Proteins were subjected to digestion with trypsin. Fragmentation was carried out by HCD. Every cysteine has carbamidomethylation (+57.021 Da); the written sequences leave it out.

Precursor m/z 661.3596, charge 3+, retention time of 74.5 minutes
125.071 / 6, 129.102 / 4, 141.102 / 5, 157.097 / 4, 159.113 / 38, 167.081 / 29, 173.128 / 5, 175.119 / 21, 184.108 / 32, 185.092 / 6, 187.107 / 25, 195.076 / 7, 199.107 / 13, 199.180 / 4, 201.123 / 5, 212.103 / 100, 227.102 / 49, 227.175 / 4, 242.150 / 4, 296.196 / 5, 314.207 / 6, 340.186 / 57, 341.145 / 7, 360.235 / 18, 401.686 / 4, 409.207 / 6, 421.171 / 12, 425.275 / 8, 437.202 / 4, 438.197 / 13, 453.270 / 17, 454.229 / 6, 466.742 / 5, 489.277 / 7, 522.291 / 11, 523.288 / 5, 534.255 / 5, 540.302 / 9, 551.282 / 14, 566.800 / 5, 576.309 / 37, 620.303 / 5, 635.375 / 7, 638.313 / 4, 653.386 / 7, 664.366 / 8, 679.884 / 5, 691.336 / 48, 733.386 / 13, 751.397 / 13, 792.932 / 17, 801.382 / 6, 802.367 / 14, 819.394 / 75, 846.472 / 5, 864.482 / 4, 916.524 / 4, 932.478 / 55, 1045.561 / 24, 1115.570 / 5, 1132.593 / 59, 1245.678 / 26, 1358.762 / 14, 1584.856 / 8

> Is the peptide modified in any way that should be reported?
Affirmative: deamidation on N13.

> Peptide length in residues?
18 amino acid residues.

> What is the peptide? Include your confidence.
VSPNPELLSLLQN(deam)SEGKR
Probability correct: 0.99
Not ruled out: none close

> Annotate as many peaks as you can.
internal-PN 212.103, y7 819.394, y10 1132.593, internal-PEL 340.186, y8 932.478, internal-PE 227.102, y6 691.336, a2 159.113, y5 576.309, internal-PN-CO 184.108, internal-SP-H2O 167.081, y11 1245.678, b2 187.107, y9 1045.561, y1 175.119, y3 360.235, y14++ 792.932, internal-PELL 453.270, y7-NH3 802.367, internal-PNPEL 551.282, y12 1358.762, internal-PE-CO 199.107, internal-PNPE 438.197, internal-PELLS 540.302, internal-PNPELL 664.366, y14 1584.856, internal-PELLSL 653.386, internal-NPE 341.145, y4 489.277, internal-LLS 314.207, internal-SP 185.092, internal-NPEL 454.229, y7-H2O 801.382, internal-LS 201.123, y9++ 523.288, internal-LLS-H2O 296.196, y10++ 566.800, internal-LS-CO 173.128, y8++ 466.742, y12++ 679.884, y10-NH3 1115.570, internal-LQ 242.150, internal-LL 227.175, y7-NH3++ 401.686, internal-SP-CO 157.097, internal-LL-CO 199.180

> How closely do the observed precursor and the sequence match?
Since the calculated m/z is 661.3566, the error works out to +4.5 ppm.

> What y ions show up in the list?
y1, y3, y4, y5, y6, y7, y8, y9, y10, y11, y12 and y14.